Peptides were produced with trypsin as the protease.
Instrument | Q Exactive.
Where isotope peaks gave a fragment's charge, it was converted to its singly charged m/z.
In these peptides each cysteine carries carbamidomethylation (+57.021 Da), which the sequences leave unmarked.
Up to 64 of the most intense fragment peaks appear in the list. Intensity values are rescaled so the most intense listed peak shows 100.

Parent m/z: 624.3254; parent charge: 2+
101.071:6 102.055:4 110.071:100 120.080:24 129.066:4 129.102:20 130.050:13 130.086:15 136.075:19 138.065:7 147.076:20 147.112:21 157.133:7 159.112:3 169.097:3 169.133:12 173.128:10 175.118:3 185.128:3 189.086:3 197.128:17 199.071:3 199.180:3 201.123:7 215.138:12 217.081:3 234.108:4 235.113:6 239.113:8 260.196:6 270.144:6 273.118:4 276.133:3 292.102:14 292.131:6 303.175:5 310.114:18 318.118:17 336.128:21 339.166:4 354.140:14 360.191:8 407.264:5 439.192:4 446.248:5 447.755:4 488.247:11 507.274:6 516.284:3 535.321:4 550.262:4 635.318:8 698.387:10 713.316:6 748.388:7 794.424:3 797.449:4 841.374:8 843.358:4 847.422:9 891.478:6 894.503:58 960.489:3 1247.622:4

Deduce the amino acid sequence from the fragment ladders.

Precursor at m/z 624.3254 and 2+, hence neutral mass 1246.636 Da.

Stepping through the y ions from the C-terminus, beginning from water plus a proton (19.018):
y1 147.112: +128.094 = K
y2 260.196: +113.084 = L/I
y3 407.264: +147.068 = F
y4 535.321: +128.057 = Q
y5 698.387: +163.066 = Y
y6 797.449: +99.062 = V
y7 894.503: +97.054 = P
MH+ minus the last y ion: 353.14 = a gap, not read here

b series (read from the N-terminus; start 1.007, a proton):
b2 217.081: +216.074 = a gap that could be D + T, or E + S
b3 354.140: +137.059 = H
b5 550.262: +196.122 = a gap that could be P + V
b6 713.316: +163.054 = Y
b7 841.374: +128.058 = Q
Delta mass, final b ion to full peptide (MH+ minus water): 388.26 = a gap, not read here

Combined: <gap 216.074>HPVYQFLK. These steps give only the mass of each gap. L = Leu or Ile.

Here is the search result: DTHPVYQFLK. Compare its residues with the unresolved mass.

216.074 = DT (calculated 216.075)
The whole peptide comes to 1246.635 Da, against 1246.636 measured.

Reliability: 0.99
Fragment assignments: 110.071 = immonium H, 894.503 = y(7), 120.080 = immonium F, 336.128 = b(3)-H2O, 147.112 = y(1), 129.102 = y(1)-H2O, 136.075 = immonium Y, 197.128 = int PV, 130.086 = y(1)-NH3, 354.140 = b(3), 169.133 = int PV-CO, 488.247 = int PVYQ, 698.387 = y(5), 841.374 = b(7), 239.113 = int TH, 635.318 = int PVYQF, 360.191 = int PVY, 713.316 = b(6), 260.196 = y(2), 101.071 = immonium Q, 407.264 = y(3), 550.262 = b(5), 447.755 = y(7)^2, 439.192 = int YQF, 797.449 = y(6), 535.321 = y(4), 276.133 = int QF, 199.071 = b(2)-H2O, 516.284 = y(8)^2, 217.081 = b(2), 189.086 = a(2)